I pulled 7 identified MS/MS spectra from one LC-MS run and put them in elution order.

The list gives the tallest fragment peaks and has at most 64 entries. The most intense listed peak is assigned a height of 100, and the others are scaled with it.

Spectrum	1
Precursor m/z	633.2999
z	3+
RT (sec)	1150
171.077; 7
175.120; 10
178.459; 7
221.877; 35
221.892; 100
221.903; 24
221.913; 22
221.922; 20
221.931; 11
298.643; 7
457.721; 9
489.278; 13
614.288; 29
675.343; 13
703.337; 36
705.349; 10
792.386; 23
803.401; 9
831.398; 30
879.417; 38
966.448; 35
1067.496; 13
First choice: RTEGTSAQTSSSSETNVR - 0.90
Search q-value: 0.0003
Peak identities:
y1	175.120
b9-H2O^2	457.721
y4	489.278
b6-H2O	614.288
a7	675.343
b7	703.337
y6	705.349
y7	792.386
a8	803.401
b8	831.398
y8	879.417
y9	966.448
y10	1067.496

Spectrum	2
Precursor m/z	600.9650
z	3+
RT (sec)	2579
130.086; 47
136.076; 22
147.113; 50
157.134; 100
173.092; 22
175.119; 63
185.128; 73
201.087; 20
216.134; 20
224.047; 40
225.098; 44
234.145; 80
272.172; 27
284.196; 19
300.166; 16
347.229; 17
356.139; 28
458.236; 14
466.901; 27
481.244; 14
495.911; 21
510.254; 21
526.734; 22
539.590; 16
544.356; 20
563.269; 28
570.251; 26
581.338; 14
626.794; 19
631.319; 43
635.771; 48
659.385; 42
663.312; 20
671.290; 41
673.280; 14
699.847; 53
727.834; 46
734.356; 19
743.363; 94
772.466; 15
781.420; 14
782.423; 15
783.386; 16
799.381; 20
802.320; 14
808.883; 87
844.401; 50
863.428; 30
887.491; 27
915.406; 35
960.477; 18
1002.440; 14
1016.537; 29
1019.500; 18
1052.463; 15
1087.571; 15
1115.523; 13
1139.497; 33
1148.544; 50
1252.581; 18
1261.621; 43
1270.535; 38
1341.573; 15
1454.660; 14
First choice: LAMSHIEEREEEISK - 0.99
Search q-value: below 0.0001
Peak identities:
y1-NH3	130.086
y1	147.113
a2	157.134
b2	185.128
y2-H2O	216.134
internal SH	225.098
y2	234.145
y3	347.229
internal MSH	356.139
y12^3	495.911
y8^2	510.254
y13^3	539.590
y14^3	563.269
y10^2	631.319
b11^2	663.312
y11^2	699.847
b12^2	727.834
y6	734.356
y12^2	743.363
y13^2	808.883
y14^2	844.401
y8	1019.500
y9	1148.544
y10	1261.621
b12	1454.660
Probably mixed in: LAEDIDAAVKR, charge 2, m/z 600.83; its peaks: y1 175.119, y5 544.356, y6 659.385, y7 772.466, b8 799.381, y8 887.491, y9 1016.537, y10 1087.571

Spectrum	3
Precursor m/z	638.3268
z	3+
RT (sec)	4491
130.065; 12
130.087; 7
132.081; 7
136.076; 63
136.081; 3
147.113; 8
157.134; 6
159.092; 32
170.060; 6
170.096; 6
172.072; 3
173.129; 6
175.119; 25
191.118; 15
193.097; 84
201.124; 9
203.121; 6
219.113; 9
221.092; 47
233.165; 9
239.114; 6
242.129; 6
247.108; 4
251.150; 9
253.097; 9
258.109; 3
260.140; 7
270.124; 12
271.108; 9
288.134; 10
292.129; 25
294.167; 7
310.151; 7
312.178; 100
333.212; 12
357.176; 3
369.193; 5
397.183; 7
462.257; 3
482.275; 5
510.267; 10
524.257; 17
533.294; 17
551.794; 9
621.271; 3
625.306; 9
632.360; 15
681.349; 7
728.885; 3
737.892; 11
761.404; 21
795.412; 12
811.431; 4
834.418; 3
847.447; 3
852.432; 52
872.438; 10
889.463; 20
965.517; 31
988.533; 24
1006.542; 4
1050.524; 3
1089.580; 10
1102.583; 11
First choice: GYAFLSATHLGGLTPDHR - 0.99
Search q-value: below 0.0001
Peak identities:
immonium Y	136.076
internal LS-CO	173.129
y1	175.119
internal AF-CO	191.118
a2	193.097
internal LS	201.124
internal AF	219.113
b2	221.092
internal TH	239.114
internal HL	251.150
b3	292.129
y2-H2O	294.167
internal ATH	310.151
y2	312.178
internal SATH	397.183
y4	524.257
y10^2	551.794
y5	625.306
y13^2	681.349
y14-H2O^2	728.885
y14^2	737.892
y7	795.412
y15^2	811.431
y8-H2O	834.418
y8	852.432
y9	965.517
y10	1102.583
Probably mixed in: WTVQEVAESVK, charge 2, m/z 638.33; its peaks: y1 147.113, b2 288.134, y3 333.212, y4 462.257, y5 533.294, y6 632.360, y7 761.404, y8 889.463, y9 988.533, y10 1089.580

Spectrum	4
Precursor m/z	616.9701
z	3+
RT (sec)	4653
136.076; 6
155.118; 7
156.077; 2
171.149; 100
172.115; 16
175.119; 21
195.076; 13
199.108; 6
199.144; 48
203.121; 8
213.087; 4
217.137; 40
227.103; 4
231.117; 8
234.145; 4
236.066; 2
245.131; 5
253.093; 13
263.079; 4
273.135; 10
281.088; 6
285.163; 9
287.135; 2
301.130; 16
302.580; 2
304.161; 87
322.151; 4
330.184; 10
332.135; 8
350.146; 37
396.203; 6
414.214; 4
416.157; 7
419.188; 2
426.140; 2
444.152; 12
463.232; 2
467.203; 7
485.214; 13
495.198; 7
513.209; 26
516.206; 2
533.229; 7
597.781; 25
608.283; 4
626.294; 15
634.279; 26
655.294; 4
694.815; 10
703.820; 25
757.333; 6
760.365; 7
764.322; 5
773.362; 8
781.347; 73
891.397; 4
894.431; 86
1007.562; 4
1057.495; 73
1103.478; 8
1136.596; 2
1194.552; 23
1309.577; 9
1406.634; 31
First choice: VVMIPDHYIFTNDER - 0.99
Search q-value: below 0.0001
Peak identities:
immonium Y	136.076
a2	171.149
y1	175.119
b2	199.144
internal VM-CO	203.121
internal PD	213.087
internal MI-CO	217.137
internal VM	231.117
internal MI	245.131
internal DH	253.093
internal HY-CO	273.135
y2-NH3	287.135
internal HY	301.130
y2	304.161
b3	330.184
internal PDH	350.146
internal HYI	414.214
internal DHY	416.157
y3	419.188
internal IPDH	463.232
internal PDHY	513.209
y4-NH3	516.206
y4	533.229
y9^2	597.781
internal PDHYI	626.294
y5	634.279
y10^2	655.294
y11-H2O^2	694.815
y11^2	703.820
y12^2	760.365
y6-NH3	764.322
internal PDHYIF	773.362
y6	781.347
y7	894.431
y8	1057.495
y9	1194.552
y10	1309.577
y11	1406.634

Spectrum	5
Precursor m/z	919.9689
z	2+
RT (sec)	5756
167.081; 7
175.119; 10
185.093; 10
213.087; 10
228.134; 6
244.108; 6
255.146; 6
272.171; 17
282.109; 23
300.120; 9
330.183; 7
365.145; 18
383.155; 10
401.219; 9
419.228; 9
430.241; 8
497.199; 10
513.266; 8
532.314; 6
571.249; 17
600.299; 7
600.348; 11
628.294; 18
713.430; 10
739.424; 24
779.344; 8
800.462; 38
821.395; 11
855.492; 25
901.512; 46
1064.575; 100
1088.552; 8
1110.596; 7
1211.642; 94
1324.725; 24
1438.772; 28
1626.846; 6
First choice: DPSTNLFYTSLGIGTPR - 0.99
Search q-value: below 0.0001
Peak identities:
y1	175.119
a2	185.093
b2	213.087
internal NL	228.134
y2-NH3	255.146
y2	272.171
b3-H2O	282.109
b3	300.120
b4-H2O	383.155
y4	430.241
b5-H2O	497.199
internal PSTNL	513.266
a6	600.299
y6	600.348
b6	628.294
y7	713.430
y8	800.462
y9	901.512
y10	1064.575
y11	1211.642
y12	1324.725
y13	1438.772
y15	1626.846

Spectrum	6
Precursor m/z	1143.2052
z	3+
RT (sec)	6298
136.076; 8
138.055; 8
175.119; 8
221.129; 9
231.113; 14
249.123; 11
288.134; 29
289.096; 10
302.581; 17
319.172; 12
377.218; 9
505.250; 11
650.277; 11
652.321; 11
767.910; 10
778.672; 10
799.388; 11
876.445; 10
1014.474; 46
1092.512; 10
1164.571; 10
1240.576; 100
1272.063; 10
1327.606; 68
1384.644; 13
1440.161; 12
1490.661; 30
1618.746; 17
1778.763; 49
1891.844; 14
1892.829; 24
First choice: FTGVGAQILGADDKYIC(+57.02)QYSPESQFFWGSR - 0.90
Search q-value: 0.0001
Peak identities:
immonium Y	136.076
y1	175.119
a2	221.129
b2-H2O	231.113
b2	249.123
b3-H2O	288.134
internal C(+57.02)Q	289.096
y3	319.172
y4	505.250
y5	652.321
y6	799.388
y8	1014.474
y10	1240.576
y11	1327.606
y12	1490.661
y14	1778.763
y15	1891.844

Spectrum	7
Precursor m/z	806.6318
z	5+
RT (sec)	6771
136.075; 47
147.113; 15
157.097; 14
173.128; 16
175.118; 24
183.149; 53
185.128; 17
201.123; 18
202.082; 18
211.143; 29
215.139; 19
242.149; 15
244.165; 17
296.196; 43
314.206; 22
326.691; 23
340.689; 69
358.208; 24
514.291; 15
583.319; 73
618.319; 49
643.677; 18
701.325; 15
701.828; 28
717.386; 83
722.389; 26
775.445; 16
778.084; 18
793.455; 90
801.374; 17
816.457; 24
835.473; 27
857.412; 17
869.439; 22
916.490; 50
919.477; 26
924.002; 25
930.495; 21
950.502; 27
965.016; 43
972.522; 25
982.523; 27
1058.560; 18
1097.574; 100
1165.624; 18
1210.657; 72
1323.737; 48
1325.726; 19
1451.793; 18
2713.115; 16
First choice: NSKPGVPLISPPPHHDIYSIEDLAQLIFDLHQVNPK - 0.90
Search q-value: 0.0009
Peak identities:
immonium Y	136.075
y1	147.113
internal GV	157.097
internal IS-CO	173.128
internal PL-CO	183.149
internal LA	185.128
internal IS	201.123
b2	202.082
internal PL	211.143
internal QL	242.149
y2	244.165
internal LIS-H2O	296.196
internal LIS	314.206
b7^2	340.689
y3	358.208
b6	583.319
b20^3	717.386
y6	722.389
b8-H2O	775.445
b8	793.455
y7	835.473
y8	950.502
y9	1097.574
y10	1210.657
y11	1323.737
y12	1451.793

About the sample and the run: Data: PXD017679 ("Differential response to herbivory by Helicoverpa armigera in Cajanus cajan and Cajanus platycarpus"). Species sampled: Cajanus cajan. The sample: material: leaf. The digestion used trypsin. Instrument for these spectra: Q Exactive HF.